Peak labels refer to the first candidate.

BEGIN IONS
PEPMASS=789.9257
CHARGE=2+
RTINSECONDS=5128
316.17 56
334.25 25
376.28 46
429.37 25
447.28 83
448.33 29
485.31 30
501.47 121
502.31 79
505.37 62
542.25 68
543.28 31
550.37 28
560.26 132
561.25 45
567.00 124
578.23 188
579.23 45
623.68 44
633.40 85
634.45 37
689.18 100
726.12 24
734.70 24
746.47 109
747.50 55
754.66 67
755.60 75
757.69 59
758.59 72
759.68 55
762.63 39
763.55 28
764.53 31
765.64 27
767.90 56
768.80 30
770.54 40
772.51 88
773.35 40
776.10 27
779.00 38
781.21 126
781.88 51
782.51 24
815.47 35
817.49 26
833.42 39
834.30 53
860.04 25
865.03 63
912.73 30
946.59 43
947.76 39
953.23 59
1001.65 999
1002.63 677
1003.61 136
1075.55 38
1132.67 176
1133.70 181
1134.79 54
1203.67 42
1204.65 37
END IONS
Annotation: {"316.17": "b3-H2O", "334.25": "b3", "376.28": "y1", "429.37": "b4-H2O", "447.28": "b4", "448.33": "b4 13C", "501.47": "y7^2+", "505.37": "y2", "550.37": "a5", "560.26": "b5-H2O", "561.25": "b5-H2O 13C", "567.00": "y8^2+", "578.23": "b5", "579.23": "b5 13C", "633.40": "y3", "634.45": "y3 13C", "689.18": "y10^2+", "746.47": "y4", "747.50": "y4 13C", "781.21": "p-H2O^2+", "815.47": "b8-H2O", "817.49": "y5", "833.42": "b8", "946.59": "b9", "1001.65": "y7", "1002.63": "y7 13C", "1132.67": "y8", "1203.67": "b11", "1204.65": "b11 13C"}
Best hit: TTMIMPSALQEK(+229.16)
Posterior probability: 99%
Modifications: a TMT 6/10/11-plex tag on K12; Elemental formula: C65[13C]4H120N15[15N]O21S2; Precursor mass error: +0.5 ppm; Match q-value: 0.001; Source protein: Rho GTPase-activating protein 29 (ARHGAP29, Q52LW3); Residues: 1094-1105

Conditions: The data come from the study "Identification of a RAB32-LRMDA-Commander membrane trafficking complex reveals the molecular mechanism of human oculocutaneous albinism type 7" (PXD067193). Sample from Homo sapiens. The digest was prepared with trypsin. Ion dissociation was performed by CID. Expect fragment mass errors of up to 0.5 m/z.